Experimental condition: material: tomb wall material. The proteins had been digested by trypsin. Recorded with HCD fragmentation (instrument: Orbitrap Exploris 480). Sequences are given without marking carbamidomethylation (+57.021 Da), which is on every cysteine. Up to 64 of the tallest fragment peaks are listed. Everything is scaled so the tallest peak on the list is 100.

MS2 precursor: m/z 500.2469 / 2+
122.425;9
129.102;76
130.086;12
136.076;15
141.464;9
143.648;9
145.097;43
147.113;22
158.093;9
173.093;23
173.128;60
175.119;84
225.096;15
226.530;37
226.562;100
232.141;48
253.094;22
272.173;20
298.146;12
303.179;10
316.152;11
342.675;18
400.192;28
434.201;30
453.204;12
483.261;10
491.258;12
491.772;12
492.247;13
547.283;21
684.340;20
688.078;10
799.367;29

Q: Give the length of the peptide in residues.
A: Its length is 9 residues.

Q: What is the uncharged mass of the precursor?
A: 998.479 Da, which is the difference m/z − 1.00728 multiplied by 2.

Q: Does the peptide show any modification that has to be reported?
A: No, nothing to report.

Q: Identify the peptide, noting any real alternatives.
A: TVDHISDGR [confident, 99%]

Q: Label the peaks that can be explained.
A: y1 175.119, y2 232.141, y4 434.201, y5 547.283, y6 684.340, y6 2+ 342.675, y7 799.367, y7 2+ 400.192, b3 316.152, b4 453.204, y1-NH3 158.093, a2 173.128, internal-DH-CO 225.096, internal-DH 253.094

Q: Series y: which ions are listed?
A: y1, y2, y4, y5, y6 and y7.